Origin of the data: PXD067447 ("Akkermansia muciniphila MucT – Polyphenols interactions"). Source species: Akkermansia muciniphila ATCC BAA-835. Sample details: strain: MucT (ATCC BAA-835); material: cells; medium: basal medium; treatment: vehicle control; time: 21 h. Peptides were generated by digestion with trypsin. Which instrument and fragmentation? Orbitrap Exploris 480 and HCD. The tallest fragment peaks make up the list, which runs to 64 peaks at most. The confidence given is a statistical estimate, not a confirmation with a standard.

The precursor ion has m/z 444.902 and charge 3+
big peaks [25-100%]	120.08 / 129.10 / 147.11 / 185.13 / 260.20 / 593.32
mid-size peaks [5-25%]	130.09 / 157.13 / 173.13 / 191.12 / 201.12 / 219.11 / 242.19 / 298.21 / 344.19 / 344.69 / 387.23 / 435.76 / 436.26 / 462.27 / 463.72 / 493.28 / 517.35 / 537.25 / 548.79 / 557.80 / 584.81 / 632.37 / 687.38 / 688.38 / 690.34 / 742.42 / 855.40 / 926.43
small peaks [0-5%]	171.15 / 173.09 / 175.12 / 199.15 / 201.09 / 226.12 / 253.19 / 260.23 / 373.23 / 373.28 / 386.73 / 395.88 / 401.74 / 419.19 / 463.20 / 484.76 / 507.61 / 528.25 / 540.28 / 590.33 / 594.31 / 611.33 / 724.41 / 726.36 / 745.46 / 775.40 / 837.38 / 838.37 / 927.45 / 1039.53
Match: FAEDKNRPDLK
Chance of being right: 0.99
Chemical formula: C58H93N17O19
Monoisotopic mass: 1331.6834 Da
Matched intensity: 56%
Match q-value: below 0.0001
Protein's organism: Akkermansia muciniphila
Precursor neutral mass: 1331.684 Da
Order not shown by the fragments: N6-D9
Ion assignments: y(1) (147.11), y(2) (260.20), y(6) (742.42), y(7)++ (435.76), y(8)++ (493.28), y(9)++ (557.80), y(10)++ (593.32), y(10)+++ (395.88), b(2) (219.11), b(9)++ (537.25), y(1)-H2O (129.10), y(1)-NH3 (130.09), y(2)-H2O (242.19), y(6)-H2O (724.41), y(8)-NH3++ (484.76), y(9)-H2O++ (548.79), y(10)-NH3++ (584.81), b(9)-H2O++ (528.25), a(2) (191.12), int. AE-CO (173.09), int. AE (201.09), imm(F) (120.08)